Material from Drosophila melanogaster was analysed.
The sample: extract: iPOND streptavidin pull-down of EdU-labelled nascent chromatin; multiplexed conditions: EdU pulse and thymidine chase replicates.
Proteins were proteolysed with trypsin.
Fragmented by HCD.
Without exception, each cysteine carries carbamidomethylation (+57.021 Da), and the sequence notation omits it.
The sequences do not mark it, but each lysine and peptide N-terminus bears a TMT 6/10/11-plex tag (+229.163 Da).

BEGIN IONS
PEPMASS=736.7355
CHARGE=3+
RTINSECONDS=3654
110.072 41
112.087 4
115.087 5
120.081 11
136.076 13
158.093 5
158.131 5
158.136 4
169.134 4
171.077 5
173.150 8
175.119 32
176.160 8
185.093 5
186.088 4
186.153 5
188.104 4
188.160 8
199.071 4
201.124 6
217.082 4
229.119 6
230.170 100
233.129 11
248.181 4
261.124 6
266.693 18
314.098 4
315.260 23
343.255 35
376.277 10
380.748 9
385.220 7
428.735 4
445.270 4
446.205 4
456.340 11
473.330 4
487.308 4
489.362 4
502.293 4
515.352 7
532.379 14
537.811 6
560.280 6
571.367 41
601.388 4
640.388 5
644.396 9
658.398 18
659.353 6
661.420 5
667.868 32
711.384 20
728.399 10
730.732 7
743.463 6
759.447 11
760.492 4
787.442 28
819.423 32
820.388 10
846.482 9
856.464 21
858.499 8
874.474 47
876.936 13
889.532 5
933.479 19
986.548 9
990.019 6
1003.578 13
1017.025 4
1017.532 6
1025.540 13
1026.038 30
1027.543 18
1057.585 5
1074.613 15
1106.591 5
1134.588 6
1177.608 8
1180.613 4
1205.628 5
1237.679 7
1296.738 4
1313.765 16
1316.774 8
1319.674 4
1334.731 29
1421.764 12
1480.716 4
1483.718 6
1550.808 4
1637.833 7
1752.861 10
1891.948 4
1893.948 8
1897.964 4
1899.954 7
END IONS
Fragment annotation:
175.119 y1
532.379 y2
266.693 y2(2+)
661.420 y3
760.492 y4
380.748 y4(2+)
889.532 y5
445.270 y5(2+)
1003.578 y6
502.293 y6(2+)
1074.613 y7
537.811 y7(2+)
1237.679 y8
1334.731 y9
667.868 y9(2+)
1421.764 y10
711.384 y10(2+)
1550.808 y11
1637.833 y12
819.423 y12(2+)
1752.861 y13
876.936 y13(2+)
933.479 y14(2+)
343.255 b1
456.340 b2
571.367 b3
658.398 b4
787.442 b5
874.474 b6
1134.588 b8
1205.628 b9
1319.674 b10
158.093 y1-NH3
515.352 y2-NH3
644.396 y3-NH3
743.463 y4-NH3
986.548 y6-NH3
1057.585 y7-NH3
659.353 y9-NH3(2+)
640.388 b4-H2O
856.464 b6-H2O
315.260 a1
759.447 a5
846.482 a6
1106.591 a8
730.732 precursor-H2O(3+)
185.093 internal-SP
186.088 internal-AN
199.071 internal-SE-H2O
201.124 internal-ID-CO
217.082 internal-SE
229.119 internal-ID
233.129 internal-PY-CO
261.124 internal-PY
446.205 internal-PYAN
487.308 internal-EK
112.087 imm R-NH3
136.076 imm Y
230.170 whole tag
Leading candidate: LIDSESPYANEVEKR
Certainty: almost certain, 99%
Other candidates: none close
Molecular formula: C91[13C]8H160N22[15N]2O32 | Calculated mass: 2207.1840 Da | Matched intensity: 71% | Protein: Karst, isoform E (kst, A8JNJ6) | Location: 1936-1950 | Observed mass: 2207.185 Da | Stretches of unproven order: none